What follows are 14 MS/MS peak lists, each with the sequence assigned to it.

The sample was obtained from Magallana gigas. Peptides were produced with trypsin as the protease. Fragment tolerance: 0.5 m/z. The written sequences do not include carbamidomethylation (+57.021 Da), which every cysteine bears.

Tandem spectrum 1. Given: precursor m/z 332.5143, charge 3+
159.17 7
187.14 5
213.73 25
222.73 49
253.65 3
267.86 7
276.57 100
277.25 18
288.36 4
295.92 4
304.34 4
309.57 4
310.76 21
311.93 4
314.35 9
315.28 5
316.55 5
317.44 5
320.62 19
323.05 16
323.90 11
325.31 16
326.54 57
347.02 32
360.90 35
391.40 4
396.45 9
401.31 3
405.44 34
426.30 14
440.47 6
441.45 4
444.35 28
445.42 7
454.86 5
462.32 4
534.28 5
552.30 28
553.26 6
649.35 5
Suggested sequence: SVHIDPATR [confident]
Formula: C42H70N14O14
Calculated monoisotopic mass: 994.5196 Da
Neutral mass: 994.521 Da
Residues whose order the peaks leave open: H3-D5, T8-R9
Peak identities:
159.17 7 a2
187.14 5 b2
213.73 25 y4-18^2
222.73 49 y4^2
253.65 3 unassigned
267.86 7 unassigned
276.57 100 b5^2
277.25 18 unassigned
288.36 4 unassigned
295.92 4 unassigned
304.34 4 unassigned
309.57 4 unassigned
310.76 21 unassigned
311.93 4 unassigned
314.35 9 unassigned
315.28 5 unassigned
316.55 5 unassigned
317.44 5 unassigned
320.62 19 unassigned
323.05 16 unassigned
323.90 11 unassigned
325.31 16 b6^2
326.54 57 precursor-18^3
347.02 32 y3
360.90 35 b7^2
391.40 4 unassigned
396.45 9 y7-18^2
401.31 3 unassigned
405.44 34 y7^2
426.30 14 y4-18
440.47 6 unassigned
441.45 4 unassigned
444.35 28 y4
445.42 7 y4 M+1
454.86 5 y8^2
462.32 4 unassigned
534.28 5 b5-18
552.30 28 b5
553.26 6 b5 M+1
649.35 5 b6

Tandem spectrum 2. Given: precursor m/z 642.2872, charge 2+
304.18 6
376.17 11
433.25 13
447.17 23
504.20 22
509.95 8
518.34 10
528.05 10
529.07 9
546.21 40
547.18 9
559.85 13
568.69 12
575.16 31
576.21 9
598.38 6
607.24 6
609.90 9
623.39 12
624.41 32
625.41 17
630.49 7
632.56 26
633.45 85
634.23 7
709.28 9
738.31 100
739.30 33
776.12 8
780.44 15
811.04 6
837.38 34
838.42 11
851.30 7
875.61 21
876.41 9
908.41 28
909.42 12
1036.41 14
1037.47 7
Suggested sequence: CSQAVYAAEER [confident]
Formula: C52H82N16O20S
Calculated monoisotopic mass: 1282.5612 Da
Neutral mass: 1282.560 Da
Residues whose order the peaks leave open: C1-S2, E10-R11
Peak identities:
304.18 6 y2
376.17 11 b3
433.25 13 y3
447.17 23 b4
504.20 22 y4
509.95 8 y9-18^2
518.34 10 unassigned
528.05 10 unassigned
529.07 9 unassigned
546.21 40 b5
547.18 9 b5 M+1
559.85 13 unassigned
568.69 12 unassigned
575.16 31 y5
576.21 9 y5 M+1
598.38 6 unassigned
607.24 6 unassigned
609.90 9 unassigned
623.39 12 unassigned
624.41 32 unassigned
625.41 17 unassigned
630.49 7 unassigned
632.56 26 unassigned
633.45 85 precursor-18^2
634.23 7 unassigned
709.28 9 b6
738.31 100 y6
739.30 33 y6 M+1
776.12 8 unassigned
780.44 15 b7
811.04 6 unassigned
837.38 34 y7
838.42 11 y7 M+1
851.30 7 b8
875.61 21 unassigned
876.41 9 unassigned
908.41 28 y8
909.42 12 y8 M+1
1036.41 14 y9
1037.47 7 y9 M+1

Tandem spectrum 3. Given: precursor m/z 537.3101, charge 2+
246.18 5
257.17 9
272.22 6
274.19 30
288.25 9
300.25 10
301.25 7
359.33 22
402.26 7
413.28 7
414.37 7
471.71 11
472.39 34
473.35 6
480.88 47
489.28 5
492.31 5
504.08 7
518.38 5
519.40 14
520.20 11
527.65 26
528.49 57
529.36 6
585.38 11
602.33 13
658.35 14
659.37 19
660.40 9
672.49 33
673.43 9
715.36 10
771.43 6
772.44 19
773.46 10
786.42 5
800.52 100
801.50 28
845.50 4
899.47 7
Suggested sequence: ICQSLIALR [confident]
Formula: C46H84N14O13S
Calculated monoisotopic mass: 1072.6063 Da
Neutral mass: 1072.606 Da
Residues whose order the peaks leave open: none
Peak identities:
246.18 5 a2
257.17 9 b2-17
272.22 6 unassigned
274.19 30 b2
288.25 9 y2
300.25 10 unassigned
301.25 7 unassigned
359.33 22 y3
402.26 7 b3
413.28 7 unassigned
414.37 7 unassigned
471.71 11 unassigned
472.39 34 y4
473.35 6 y4 M+1
480.88 47 y8^2
489.28 5 b4
492.31 5 unassigned
504.08 7 unassigned
518.38 5 unassigned
519.40 14 unassigned
520.20 11 unassigned
527.65 26 unassigned
528.49 57 precursor-18^2
529.36 6 unassigned
585.38 11 y5
602.33 13 b5
658.35 14 unassigned
659.37 19 unassigned
660.40 9 unassigned
672.49 33 y6
673.43 9 y6 M+1
715.36 10 b6
771.43 6 unassigned
772.44 19 unassigned
773.46 10 unassigned
786.42 5 b7
800.52 100 y7
801.50 28 y7 M+1
845.50 4 unassigned
899.47 7 b8

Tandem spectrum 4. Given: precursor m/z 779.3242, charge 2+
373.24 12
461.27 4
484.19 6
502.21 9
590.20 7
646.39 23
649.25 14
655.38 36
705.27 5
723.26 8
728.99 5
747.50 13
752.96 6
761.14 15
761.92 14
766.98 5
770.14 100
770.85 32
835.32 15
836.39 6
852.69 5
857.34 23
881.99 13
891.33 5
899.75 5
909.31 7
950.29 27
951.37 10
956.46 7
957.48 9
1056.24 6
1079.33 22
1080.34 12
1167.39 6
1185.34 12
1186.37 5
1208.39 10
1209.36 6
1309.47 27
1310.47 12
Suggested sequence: TFTEEDWM(ox)EPEK [confident]
Formula: C68H96N14O26S
Calculated monoisotopic mass: 1556.6341 Da
Neutral mass: 1556.634 Da
Residues whose order the peaks leave open: P10-K12
Peak identities:
373.24 12 y3
461.27 4 b4-18
484.19 6 y4-18
502.21 9 y4
590.20 7 b5-18
646.39 23 y10-18^2
649.25 14 y5
655.38 36 y10^2
705.27 5 b6-18
723.26 8 b6
728.99 5 y11^2
747.50 13 unassigned
752.96 6 unassigned
761.14 15 unassigned
761.92 14 unassigned
766.98 5 unassigned
770.14 100 precursor-18^2
770.85 32 unassigned
835.32 15 y6
836.39 6 y6 M+1
852.69 5 unassigned
857.34 23 unassigned
881.99 13 unassigned
891.33 5 b7-18
899.75 5 unassigned
909.31 7 b7
950.29 27 y7
951.37 10 y7 M+1
956.46 7 unassigned
957.48 9 unassigned
1056.24 6 b8
1079.33 22 y8
1080.34 12 y8 M+1
1167.39 6 b9-18
1185.34 12 b9
1186.37 5 b9 M+1
1208.39 10 y9
1209.36 6 y9 M+1
1309.47 27 y10
1310.47 12 y10 M+1

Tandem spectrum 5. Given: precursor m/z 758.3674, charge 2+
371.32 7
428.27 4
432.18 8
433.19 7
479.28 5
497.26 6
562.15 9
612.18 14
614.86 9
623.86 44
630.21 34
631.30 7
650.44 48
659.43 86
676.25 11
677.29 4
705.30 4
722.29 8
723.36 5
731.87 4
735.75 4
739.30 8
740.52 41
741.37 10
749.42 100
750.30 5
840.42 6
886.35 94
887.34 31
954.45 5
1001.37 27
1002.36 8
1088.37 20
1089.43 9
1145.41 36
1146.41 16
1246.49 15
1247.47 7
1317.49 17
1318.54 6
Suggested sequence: VVATGSDPLNEEER [confident]
Formula: C62H102N18O26
Calculated monoisotopic mass: 1514.7213 Da
Neutral mass: 1514.720 Da
Residues whose order the peaks leave open: P8-L9, E11-R14
Peak identities:
371.32 7 b4
428.27 4 b5
432.18 8 unassigned
433.19 7 unassigned
479.28 5 unassigned
497.26 6 b6-18
562.15 9 y4
612.18 14 b7-18
614.86 9 y11-18^2
623.86 44 y11^2
630.21 34 b7
631.30 7 b7 M+1
650.44 48 y12-18^2
659.43 86 y12^2
676.25 11 y5
677.29 4 y5 M+1
705.30 4 unassigned
722.29 8 unassigned
723.36 5 unassigned
731.87 4 unassigned
735.75 4 unassigned
739.30 8 unassigned
740.52 41 unassigned
741.37 10 unassigned
749.42 100 precursor-18^2
750.30 5 unassigned
840.42 6 b9
886.35 94 y7
887.34 31 y7 M+1
954.45 5 b10
1001.37 27 y8
1002.36 8 y8 M+1
1088.37 20 y9
1089.43 9 y9 M+1
1145.41 36 y10
1146.41 16 y10 M+1
1246.49 15 y11
1247.47 7 y11 M+1
1317.49 17 y12
1318.54 6 y12 M+1

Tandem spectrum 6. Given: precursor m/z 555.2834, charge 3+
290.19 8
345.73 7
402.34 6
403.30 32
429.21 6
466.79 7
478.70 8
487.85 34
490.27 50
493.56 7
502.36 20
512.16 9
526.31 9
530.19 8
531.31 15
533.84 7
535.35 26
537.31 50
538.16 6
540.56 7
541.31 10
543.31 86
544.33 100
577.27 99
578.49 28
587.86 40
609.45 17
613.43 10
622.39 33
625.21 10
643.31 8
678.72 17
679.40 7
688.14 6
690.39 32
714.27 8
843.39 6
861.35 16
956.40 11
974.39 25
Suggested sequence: EDTTTLAEILSSIDR [confident]
Formula: C69H118N18O29
Calculated monoisotopic mass: 1662.8312 Da
Neutral mass: 1662.828 Da
Residues whose order the peaks leave open: E1-T4, T5-L6, D14-R15
Peak identities:
290.19 8 y2
345.73 7 y6^2
402.34 6 y7^2
403.30 32 y3
429.21 6 b4-18
466.79 7 y8^2
478.70 8 b9-18^2
487.85 34 b9^2
490.27 50 y4
493.56 7 unassigned
502.36 20 y9^2
512.16 9 unassigned
526.31 9 unassigned
530.19 8 b5-18
531.31 15 unassigned
533.84 7 unassigned
535.35 26 b10-18^2
537.31 50 unassigned
538.16 6 unassigned
540.56 7 unassigned
541.31 10 unassigned
543.31 86 unassigned
544.33 100 b10^2
577.27 99 y5
578.49 28 unassigned
587.86 40 b11^2
609.45 17 y11^2
613.43 10 unassigned
622.39 33 b12-18^2
625.21 10 unassigned
643.31 8 b6-18
678.72 17 unassigned
679.40 7 unassigned
688.14 6 b13^2
690.39 32 y6
714.27 8 b7-18
843.39 6 b8-18
861.35 16 b8
956.40 11 b9-18
974.39 25 b9

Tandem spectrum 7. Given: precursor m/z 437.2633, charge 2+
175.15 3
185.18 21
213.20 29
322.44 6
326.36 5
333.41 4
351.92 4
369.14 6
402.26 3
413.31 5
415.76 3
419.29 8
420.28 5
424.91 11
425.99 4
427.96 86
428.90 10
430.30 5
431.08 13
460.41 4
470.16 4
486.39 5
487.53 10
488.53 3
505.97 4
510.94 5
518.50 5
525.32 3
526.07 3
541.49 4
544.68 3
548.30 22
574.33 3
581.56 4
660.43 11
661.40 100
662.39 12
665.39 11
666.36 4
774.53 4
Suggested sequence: VLISQWK [confident]
Formula: C42H68N10O10
Calculated monoisotopic mass: 872.5120 Da
Neutral mass: 872.512 Da
Residues whose order the peaks leave open: W6-K7
Peak identities:
175.15 3 unassigned
185.18 21 a2
213.20 29 b2
322.44 6 unassigned
326.36 5 b3
333.41 4 unassigned
351.92 4 unassigned
369.14 6 unassigned
402.26 3 unassigned
413.31 5 b4
415.76 3 unassigned
419.29 8 unassigned
420.28 5 unassigned
424.91 11 unassigned
425.99 4 unassigned
427.96 86 precursor-18^2
428.90 10 unassigned
430.30 5 unassigned
431.08 13 unassigned
460.41 4 unassigned
470.16 4 unassigned
486.39 5 unassigned
487.53 10 unassigned
488.53 3 unassigned
505.97 4 unassigned
510.94 5 unassigned
518.50 5 unassigned
525.32 3 unassigned
526.07 3 unassigned
541.49 4 b5
544.68 3 unassigned
548.30 22 y4
574.33 3 unassigned
581.56 4 unassigned
660.43 11 unassigned
661.40 100 y5
662.39 12 y5 M+1
665.39 11 unassigned
666.36 4 unassigned
774.53 4 y6

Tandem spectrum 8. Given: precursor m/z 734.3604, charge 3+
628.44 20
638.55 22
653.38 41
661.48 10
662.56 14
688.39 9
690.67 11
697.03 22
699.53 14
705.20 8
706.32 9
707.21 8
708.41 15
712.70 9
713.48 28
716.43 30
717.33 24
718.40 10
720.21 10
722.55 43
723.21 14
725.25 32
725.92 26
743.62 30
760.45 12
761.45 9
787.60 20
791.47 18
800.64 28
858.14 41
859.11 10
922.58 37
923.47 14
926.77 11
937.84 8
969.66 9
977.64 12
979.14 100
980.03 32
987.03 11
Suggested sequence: LMLEDNPIPDEMDIPFRR [fairly confident]
Formula: C96H153N25O30S2
Calculated monoisotopic mass: 2200.0657 Da
Neutral mass: 2200.059 Da
Residues whose order the peaks leave open: L1-M2, P7-I8, P9-D13, I14-R18
Peak identities:
628.44 20 unassigned
638.55 22 y10^2
653.38 41 y16^3
661.48 10 unassigned
662.56 14 unassigned
688.39 9 y5
690.67 11 unassigned
697.03 22 unassigned
699.53 14 unassigned
705.20 8 unassigned
706.32 9 unassigned
707.21 8 unassigned
708.41 15 unassigned
712.70 9 unassigned
713.48 28 unassigned
716.43 30 b6
717.33 24 unassigned
718.40 10 unassigned
720.21 10 unassigned
722.55 43 unassigned
723.21 14 unassigned
725.25 32 unassigned
725.92 26 unassigned
743.62 30 y12^2
760.45 12 unassigned
761.45 9 unassigned
787.60 20 unassigned
791.47 18 unassigned
800.64 28 y13^2
858.14 41 y14^2
859.11 10 unassigned
922.58 37 y15^2
923.47 14 unassigned
926.77 11 unassigned
937.84 8 unassigned
969.66 9 unassigned
977.64 12 unassigned
979.14 100 y16^2
980.03 32 unassigned
987.03 11 unassigned

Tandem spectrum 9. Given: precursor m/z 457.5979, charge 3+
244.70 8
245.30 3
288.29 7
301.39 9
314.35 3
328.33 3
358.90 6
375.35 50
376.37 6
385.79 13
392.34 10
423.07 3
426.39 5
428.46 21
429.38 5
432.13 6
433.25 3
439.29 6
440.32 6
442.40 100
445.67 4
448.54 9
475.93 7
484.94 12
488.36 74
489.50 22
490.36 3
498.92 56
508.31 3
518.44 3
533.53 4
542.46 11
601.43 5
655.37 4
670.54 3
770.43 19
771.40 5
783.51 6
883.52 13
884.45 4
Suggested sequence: LHTGVFDIISLR [confident]
Formula: C63H103N17O17
Calculated monoisotopic mass: 1369.7718 Da
Neutral mass: 1369.772 Da
Residues whose order the peaks leave open: L1-V5, L11-R12
Peak identities:
244.70 8 y4^2
245.30 3 unassigned
288.29 7 y2
301.39 9 y5^2
314.35 3 unassigned
328.33 3 b6^2
358.90 6 y6^2
375.35 50 y3
376.37 6 y3 M+1
385.79 13 b7^2
392.34 10 unassigned
423.07 3 unassigned
426.39 5 unassigned
428.46 21 unassigned
429.38 5 unassigned
432.13 6 unassigned
433.25 3 unassigned
439.29 6 unassigned
440.32 6 unassigned
442.40 100 b8^2
445.67 4 unassigned
448.54 9 unassigned
475.93 7 unassigned
484.94 12 unassigned
488.36 74 y4
489.50 22 y4 M+1
490.36 3 unassigned
498.92 56 b9^2
508.31 3 b5
518.44 3 unassigned
533.53 4 unassigned
542.46 11 b10^2
601.43 5 y5
655.37 4 b6
670.54 3 unassigned
770.43 19 b7
771.40 5 b7 M+1
783.51 6 unassigned
883.52 13 b8
884.45 4 b8 M+1

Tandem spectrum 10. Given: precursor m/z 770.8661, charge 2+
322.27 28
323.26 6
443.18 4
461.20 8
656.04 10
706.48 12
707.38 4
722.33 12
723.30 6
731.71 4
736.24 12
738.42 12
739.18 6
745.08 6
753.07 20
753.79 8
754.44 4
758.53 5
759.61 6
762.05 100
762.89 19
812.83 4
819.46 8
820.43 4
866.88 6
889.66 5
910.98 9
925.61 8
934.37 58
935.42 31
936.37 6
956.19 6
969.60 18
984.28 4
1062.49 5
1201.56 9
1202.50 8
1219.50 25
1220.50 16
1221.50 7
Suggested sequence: ETFTKPDGEVDFR [confident]
Formula: C68H101N17O24
Calculated monoisotopic mass: 1539.7205 Da
Neutral mass: 1539.718 Da
Residues whose order the peaks leave open: F3-T4, P6-D7, G8-D11, F12-R13
Peak identities:
322.27 28 y2
323.26 6 unassigned
443.18 4 unassigned
461.20 8 b4-18
656.04 10 y11^2
706.48 12 y12^2
707.38 4 unassigned
722.33 12 y6
723.30 6 y6 M+1
731.71 4 unassigned
736.24 12 unassigned
738.42 12 unassigned
739.18 6 unassigned
745.08 6 unassigned
753.07 20 unassigned
753.79 8 unassigned
754.44 4 unassigned
758.53 5 unassigned
759.61 6 unassigned
762.05 100 precursor-18^2
762.89 19 unassigned
812.83 4 unassigned
819.46 8 b7
820.43 4 unassigned
866.88 6 unassigned
889.66 5 unassigned
910.98 9 unassigned
925.61 8 unassigned
934.37 58 y8
935.42 31 y8 M+1
936.37 6 unassigned
956.19 6 unassigned
969.60 18 unassigned
984.28 4 unassigned
1062.49 5 y9
1201.56 9 b11-18
1202.50 8 unassigned
1219.50 25 b11
1220.50 16 b11 M+1
1221.50 7 unassigned

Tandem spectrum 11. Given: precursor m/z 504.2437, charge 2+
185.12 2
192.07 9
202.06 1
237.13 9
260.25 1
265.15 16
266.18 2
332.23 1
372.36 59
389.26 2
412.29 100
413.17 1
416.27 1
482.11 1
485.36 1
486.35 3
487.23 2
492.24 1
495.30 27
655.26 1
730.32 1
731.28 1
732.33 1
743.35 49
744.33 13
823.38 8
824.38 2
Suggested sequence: YTPDDQLR [fairly confident]
Formula: C43H66N12O16
Calculated monoisotopic mass: 1006.4720 Da
Neutral mass: 1006.473 Da
Residues whose order the peaks leave open: Y1-T2, P3-R8
Peak identities:
185.12 2 unassigned
192.07 9 unassigned
202.06 1 unassigned
237.13 9 a2
260.25 1 unassigned
265.15 16 b2
266.18 2 unassigned
332.23 1 unassigned
372.36 59 y6^2
389.26 2 unassigned
412.29 100 unassigned
413.17 1 unassigned
416.27 1 unassigned
482.11 1 unassigned
485.36 1 unassigned
486.35 3 unassigned
487.23 2 unassigned
492.24 1 unassigned
495.30 27 precursor-18^2
655.26 1 unassigned
730.32 1 unassigned
731.28 1 unassigned
732.33 1 unassigned
743.35 49 y6
744.33 13 y6 M+1
823.38 8 unassigned
824.38 2 unassigned

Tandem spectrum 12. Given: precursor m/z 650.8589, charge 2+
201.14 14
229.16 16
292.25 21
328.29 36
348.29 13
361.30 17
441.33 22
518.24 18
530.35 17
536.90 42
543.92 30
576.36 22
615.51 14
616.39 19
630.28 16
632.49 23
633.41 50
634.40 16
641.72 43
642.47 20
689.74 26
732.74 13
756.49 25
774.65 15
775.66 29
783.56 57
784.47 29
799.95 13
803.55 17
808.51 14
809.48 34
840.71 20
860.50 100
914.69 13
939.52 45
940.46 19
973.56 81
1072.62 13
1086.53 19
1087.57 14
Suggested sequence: DLVLGNLDLSNK [confident]
Formula: C56H97N15O20
Calculated monoisotopic mass: 1299.7034 Da
Neutral mass: 1299.703 Da
Residues whose order the peaks leave open: D1-L2, N6-L7, D8-L9, S10-K12
Peak identities:
201.14 14 a2
229.16 16 b2
292.25 21 unassigned
328.29 36 b3
348.29 13 y3
361.30 17 unassigned
441.33 22 b4
518.24 18 unassigned
530.35 17 unassigned
536.90 42 y10^2
543.92 30 unassigned
576.36 22 y5
615.51 14 unassigned
616.39 19 unassigned
630.28 16 unassigned
632.49 23 unassigned
633.41 50 unassigned
634.40 16 unassigned
641.72 43 precursor-18^2
642.47 20 unassigned
689.74 26 unassigned
732.74 13 unassigned
756.49 25 unassigned
774.65 15 unassigned
775.66 29 unassigned
783.56 57 unassigned
784.47 29 unassigned
799.95 13 unassigned
803.55 17 y7
808.51 14 unassigned
809.48 34 unassigned
840.71 20 unassigned
860.50 100 y8
914.69 13 unassigned
939.52 45 unassigned
940.46 19 unassigned
973.56 81 y9
1072.62 13 y10
1086.53 19 unassigned
1087.57 14 unassigned

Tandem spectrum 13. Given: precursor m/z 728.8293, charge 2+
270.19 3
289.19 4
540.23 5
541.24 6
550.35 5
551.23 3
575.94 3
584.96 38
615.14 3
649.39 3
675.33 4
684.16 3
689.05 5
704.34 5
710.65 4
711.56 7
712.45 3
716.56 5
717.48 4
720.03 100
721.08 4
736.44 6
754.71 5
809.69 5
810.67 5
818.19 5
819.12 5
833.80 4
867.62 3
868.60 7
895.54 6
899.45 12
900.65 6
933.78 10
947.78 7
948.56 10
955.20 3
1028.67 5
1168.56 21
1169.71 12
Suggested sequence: QCPGDYSVANAFK [fairly confident]
Formula: C63H93N17O21S
Calculated monoisotopic mass: 1455.6453 Da
Neutral mass: 1455.644 Da
Residues whose order the peaks leave open: Q1-C2, P3-D5, A9-K13
Peak identities:
270.19 3 unassigned
289.19 4 b2
540.23 5 b5-18
541.24 6 b5-17
550.35 5 y5
551.23 3 unassigned
575.94 3 unassigned
584.96 38 y11^2
615.14 3 unassigned
649.39 3 y6
675.33 4 unassigned
684.16 3 unassigned
689.05 5 unassigned
704.34 5 b6-17
710.65 4 unassigned
711.56 7 unassigned
712.45 3 unassigned
716.56 5 unassigned
717.48 4 unassigned
720.03 100 precursor-18^2
721.08 4 unassigned
736.44 6 y7
754.71 5 unassigned
809.69 5 unassigned
810.67 5 unassigned
818.19 5 unassigned
819.12 5 unassigned
833.80 4 unassigned
867.62 3 unassigned
868.60 7 unassigned
895.54 6 unassigned
899.45 12 y8
900.65 6 y8 M+1
933.78 10 unassigned
947.78 7 unassigned
948.56 10 unassigned
955.20 3 unassigned
1028.67 5 unassigned
1168.56 21 y11
1169.71 12 y11 M+1

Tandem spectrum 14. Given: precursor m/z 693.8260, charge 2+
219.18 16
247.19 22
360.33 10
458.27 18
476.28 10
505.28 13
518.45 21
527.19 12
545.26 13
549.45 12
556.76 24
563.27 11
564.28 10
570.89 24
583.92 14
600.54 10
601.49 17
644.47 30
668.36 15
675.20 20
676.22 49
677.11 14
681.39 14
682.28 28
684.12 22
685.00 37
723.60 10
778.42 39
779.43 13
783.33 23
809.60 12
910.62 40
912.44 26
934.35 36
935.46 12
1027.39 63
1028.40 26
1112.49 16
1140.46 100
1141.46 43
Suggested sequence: VFLDEDYTAADK [confident]
Formula: C62H91N13O23
Calculated monoisotopic mass: 1385.6351 Da
Neutral mass: 1385.637 Da
Residues whose order the peaks leave open: T8-K12
Peak identities:
219.18 16 a2
247.19 22 b2
360.33 10 b3
458.27 18 b4-17
476.28 10 unassigned
505.28 13 y5
518.45 21 unassigned
527.19 12 unassigned
545.26 13 unassigned
549.45 12 unassigned
556.76 24 unassigned
563.27 11 unassigned
564.28 10 unassigned
570.89 24 y10^2
583.92 14 unassigned
600.54 10 unassigned
601.49 17 unassigned
644.47 30 y11^2
668.36 15 y6
675.20 20 unassigned
676.22 49 unassigned
677.11 14 unassigned
681.39 14 unassigned
682.28 28 unassigned
684.12 22 unassigned
685.00 37 precursor-18^2
723.60 10 unassigned
778.42 39 unassigned
779.43 13 unassigned
783.33 23 y7
809.60 12 unassigned
910.62 40 unassigned
912.44 26 y8
934.35 36 unassigned
935.46 12 unassigned
1027.39 63 y9
1028.40 26 y9 M+1
1112.49 16 unassigned
1140.46 100 y10
1141.46 43 y10 M+1